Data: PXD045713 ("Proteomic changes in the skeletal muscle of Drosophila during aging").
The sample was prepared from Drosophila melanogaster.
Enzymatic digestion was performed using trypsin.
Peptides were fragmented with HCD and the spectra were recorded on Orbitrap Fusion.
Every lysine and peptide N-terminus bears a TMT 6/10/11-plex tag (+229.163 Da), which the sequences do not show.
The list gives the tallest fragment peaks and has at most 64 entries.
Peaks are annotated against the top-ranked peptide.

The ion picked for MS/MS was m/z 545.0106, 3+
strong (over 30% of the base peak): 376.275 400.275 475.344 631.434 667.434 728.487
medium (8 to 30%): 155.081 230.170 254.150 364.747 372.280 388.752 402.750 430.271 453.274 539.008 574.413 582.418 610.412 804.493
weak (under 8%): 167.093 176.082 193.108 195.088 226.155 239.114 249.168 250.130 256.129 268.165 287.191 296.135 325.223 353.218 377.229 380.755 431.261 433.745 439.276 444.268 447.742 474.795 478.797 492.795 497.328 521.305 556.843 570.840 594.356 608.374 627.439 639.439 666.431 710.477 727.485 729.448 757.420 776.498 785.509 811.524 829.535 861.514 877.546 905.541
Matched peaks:
155.081: internal PG
167.093: internal GH-CO
195.088: internal GH
230.170: tag ion
239.114: internal HT
254.150: internal PGV
256.129: internal TPG
268.165: internal PLG
287.191: b1
296.135: internal GHT
353.218: internal PGVV
364.747: y5^2
372.280: a2
376.275: y1
400.275: b2
402.750: b6^2
444.268: b7-H2O^2
453.274: b7^2
474.795: y7-H2O^2
475.344: y2
492.795: b8-H2O^2
497.328: b3
521.305: b9-H2O^2
539.008: prec-H2O^3
570.840: b10-H2O^2
574.413: y3
582.418: a4
608.374: y10-H2O^2
610.412: b4
631.434: y4
639.439: a5
667.434: b5
728.487: y5
776.498: a6
804.493: b6
811.524: y6-H2O
829.535: y6
877.546: a7
905.541: b7
Top candidate: GIPLGHTPGVVK
Estimated confidence: confident, 99%
Modified residues: only the fixed ones | Calculated mass: 1632.0129 Da | Precursor mass error: -1.8 ppm | Bonds covered: 11 of 11 | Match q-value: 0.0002 | From protein: Glyoxylate reductase/hydroxypyruvate reductase (CCG31673, Q9VII9) | Residues: 97-108 | Protein's organism: Drosophila melanogaster | Observed mass: 1632.010 Da | Residues the ladder does not order: none